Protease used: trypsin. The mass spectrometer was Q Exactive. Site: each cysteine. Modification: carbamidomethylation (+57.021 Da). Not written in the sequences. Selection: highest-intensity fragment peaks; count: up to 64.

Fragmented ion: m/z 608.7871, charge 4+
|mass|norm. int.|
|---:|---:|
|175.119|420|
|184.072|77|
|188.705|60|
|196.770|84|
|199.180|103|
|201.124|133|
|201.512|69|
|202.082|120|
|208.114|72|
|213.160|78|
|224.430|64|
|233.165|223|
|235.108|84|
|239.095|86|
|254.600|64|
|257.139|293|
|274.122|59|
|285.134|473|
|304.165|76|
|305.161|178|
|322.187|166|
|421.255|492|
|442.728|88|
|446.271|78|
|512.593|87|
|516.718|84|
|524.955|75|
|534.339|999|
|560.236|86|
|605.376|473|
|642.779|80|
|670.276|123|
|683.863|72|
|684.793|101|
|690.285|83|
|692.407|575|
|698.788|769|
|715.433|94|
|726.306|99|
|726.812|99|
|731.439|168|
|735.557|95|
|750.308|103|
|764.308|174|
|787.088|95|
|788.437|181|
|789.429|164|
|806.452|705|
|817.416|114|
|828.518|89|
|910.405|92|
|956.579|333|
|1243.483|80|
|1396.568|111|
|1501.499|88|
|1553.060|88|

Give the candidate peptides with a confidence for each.
- HFSDFFHNSYGGMVNSALVFR	very strong, 99%

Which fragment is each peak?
[(175.119, "y1"), (322.187, "y2"), (421.255, "y3"), (534.339, "y4"), (605.376, "y5"), (692.407, "y6"), (806.452, "y7"), (285.134, "b2"), (516.718, "b8^2"), (560.236, "b9^2"), (670.276, "b11^2"), (1396.568, "b12"), (698.788, "b12^2"), (764.308, "b13^2"), (305.161, "y2-17"), (788.437, "y7-18"), (789.429, "y7-17"), (257.139, "a2"), (184.072, "internal NS-18"), (202.082, "internal NS"), (213.160, "internal LV"), (235.108, "internal FS")]

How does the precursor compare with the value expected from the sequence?
Error +1.0 ppm vs. calculated m/z 608.7865.